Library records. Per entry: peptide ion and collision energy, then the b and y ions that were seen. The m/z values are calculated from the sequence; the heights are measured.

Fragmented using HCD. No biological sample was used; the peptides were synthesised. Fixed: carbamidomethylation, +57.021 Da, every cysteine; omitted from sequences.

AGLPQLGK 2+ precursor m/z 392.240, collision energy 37
129.07 ... 175 [b2]
147.11 ... 283 [y1]
204.13 ... 367 [y2]
242.15 ... 89 [b3]
271.67 ... 291 [y5++]
317.22 ... 876 [y3]
339.20 ... 444 [b4]
445.28 ... 168 [y4]
542.33 ... 999 [y5]

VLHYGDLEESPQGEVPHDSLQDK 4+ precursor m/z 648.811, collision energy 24
147.11 ... 77 [y1]
213.16 ... 29 [b2]
350.22 ... 41 [b3]
464.23 ... 100 [b8++]
483.90 ... 999 [y13+++]
503.28 ... 36 [y4]
512.91 ... 147 [y14+++]
528.75 ... 148 [b9++]
572.27 ... 134 [b10++]
584.29 ... 33 [y10++]
590.31 ... 33 [y5]
612.80 ... 170 [y11++]
620.80 ... 43 [b11++]
668.31 ... 82 [b18+++]
676.83 ... 77 [y12++]
685.33 ... 74 [b6]
725.35 ... 808 [y13++]
768.87 ... 209 [y14++]
798.41 ... 112 [b7]
833.39 ... 58 [y15++]
927.46 ... 197 [b8]
939.45 ... 135 [y8]
1056.50 ... 179 [b9]
1143.53 ... 130 [b10]
1224.59 ... 28 [y11]

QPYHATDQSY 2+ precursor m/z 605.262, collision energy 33
182.08 ... 999 [y1]
269.11 ... 680 [y2]
526.24 ... 15 [b4]
597.28 ... 25 [b5]
698.33 ... 42 [b6]
813.35 ... 346 [b7]
821.34 ... 14 [y7]
941.41 ... 52 [b8]
984.41 ... 19 [y8]
1028.44 ... 44 [b9]

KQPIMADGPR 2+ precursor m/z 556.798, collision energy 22
175.12 ... 17 [y1]
257.16 ... 175 [b2]
329.19 ... 184 [y3]
380.19 ... 19 [y7++]
428.72 ... 68 [y8++]
444.22 ... 27 [y4]
492.75 ... 208 [y9++]
515.26 ... 43 [y5]
646.30 ... 45 [y6]
759.38 ... 18 [y7]
784.40 ... 107 [b7]
856.43 ... 999 [y8]
984.49 ... 98 [y9]

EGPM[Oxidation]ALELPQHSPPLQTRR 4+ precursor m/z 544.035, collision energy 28
175.12 ... 55 [y1]
187.07 ... 15 [b2]
284.12 ... 17 [b3]
364.54 ... 101 [y9+++]
407.23 ... 30 [y10+++]
431.16 ... 15 [b4]
434.26 ... 234 [y7++]
439.58 ... 872 [y11+++]
477.27 ... 720 [y12+++]
477.78 ... 354 [y8++]
502.20 ... 19 [b5]
520.29 ... 512 [y13+++]
546.31 ... 532 [y9++]
557.98 ... 999 [y14+++]
581.66 ... 993 [y15+++]
610.34 ... 168 [y10++]
630.67 ... 145 [y16+++]
658.86 ... 734 [y11++]
663.02 ... 99 [y17+++]
715.40 ... 130 [y12++]
744.32 ... 74 [b7]
779.93 ... 139 [y13++]
857.41 ... 36 [b8]
871.99 ... 26 [y15++]

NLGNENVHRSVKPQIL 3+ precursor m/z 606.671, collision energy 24
132.10 ... 46 [y1]
228.13 ... 171 [b2]
245.19 ... 18 [y2]
285.16 ... 19 [b3]
399.20 ... 15 [b4]
470.30 ... 67 [y4]
539.33 ... 21 [y9++]
645.89 ... 34 [y11++]
674.86 ... 10 [b12++]
710.41 ... 39 [y12++]
767.43 ... 81 [y13++]
784.49 ... 9 [y7]
787.41 ... 85 [b14++]
795.94 ... 999 [y14++]
843.96 ... 28 [b15++]
852.48 ... 48 [y15++]

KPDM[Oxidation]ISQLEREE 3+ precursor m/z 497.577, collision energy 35
148.06 ... 266 [y1]
226.15 ... 85 [b2]
244.61 ... 114 [b4++]
277.10 ... 12 [y2]
338.17 ... 40 [y5++]
341.18 ... 127 [b3]
344.67 ... 205 [b6++]
433.20 ... 373 [y3]
465.24 ... 12 [b8++]
488.22 ... 507 [b4]
562.25 ... 972 [y4]
601.30 ... 322 [b5]
672.33 ... 26 [b11++]
675.33 ... 999 [y5]
688.33 ... 130 [b6]
803.39 ... 312 [y6]
816.39 ... 126 [b7]
890.42 ... 96 [y7]
929.48 ... 27 [b8]
1003.51 ... 12 [y8]

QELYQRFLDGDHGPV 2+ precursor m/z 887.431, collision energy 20
215.14 ... 137 [y2]
272.16 ... 197 [y3]
409.22 ... 436 [y4]
581.27 ... 897 [y6]
751.85 ... 803 [b12++]
758.88 ... 361 [y13++]
780.37 ... 999 [b13++]
828.89 ... 245 [b14++]
1193.59 ... 859 [b9]
1365.64 ... 354 [b11]
1502.70 ... 154 [b12]
1559.72 ... 118 [b13]

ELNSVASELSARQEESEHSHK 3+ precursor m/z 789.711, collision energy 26
147.11 ... 36 [y1]
243.13 ... 86 [b2]
284.17 ... 22 [y2]
357.18 ... 52 [b3]
371.20 ... 32 [y3]
427.19 ... 30 [y7++]
444.21 ... 42 [b4]
508.26 ... 42 [y4]
543.28 ... 14 [b5]
669.31 ... 22 [y11++]
712.83 ... 71 [y12++]
724.34 ... 15 [y6]
769.37 ... 95 [y13++]
830.39 ... 12 [b8]
833.89 ... 71 [y14++]
853.38 ... 19 [y7]
877.41 ... 364 [y15++]
912.93 ... 999 [y16++]
962.46 ... 193 [y17++]
998.96 ... 18 [b18++]
1005.98 ... 201 [y18++]
1042.48 ... 13 [b19++]
1063.00 ... 263 [y19++]

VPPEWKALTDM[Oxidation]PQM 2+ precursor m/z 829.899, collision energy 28
150.06 ... 25 [y1]
197.13 ... 369 [b2]
278.12 ... 47 [y2]
375.17 ... 708 [y3]
522.21 ... 97 [y4]
609.30 ... 71 [b5]
642.82 ... 44 [b11++]
731.84 ... 54 [y12++]
737.40 ... 40 [b6]
738.28 ... 55 [y6]
755.37 ... 97 [b13++]
780.37 ... 999 [y13++]
921.52 ... 108 [b8]
1050.50 ... 41 [y9]
1137.59 ... 89 [b10]
1236.58 ... 42 [y10]
1284.63 ... 264 [b11]
1462.67 ... 375 [y12]

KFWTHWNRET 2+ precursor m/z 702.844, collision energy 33
120.07 ... 157 [y1]
276.17 ... 246 [b2]
405.21 ... 122 [y3]
421.70 ... 401 [y6++]
462.25 ... 210 [b3]
472.22 ... 188 [y7++]
519.25 ... 353 [y4]
563.30 ... 132 [b4]
565.26 ... 347 [y8++]
578.79 ... 103 [b8++]
638.80 ... 260 [y9++]
643.31 ... 198 [b9++]
700.36 ... 125 [b5]
705.33 ... 812 [y5]
842.39 ... 938 [y6]
886.44 ... 70 [b6]
943.44 ... 999 [y7]
1129.52 ... 748 [y8]
1276.59 ... 223 [y9]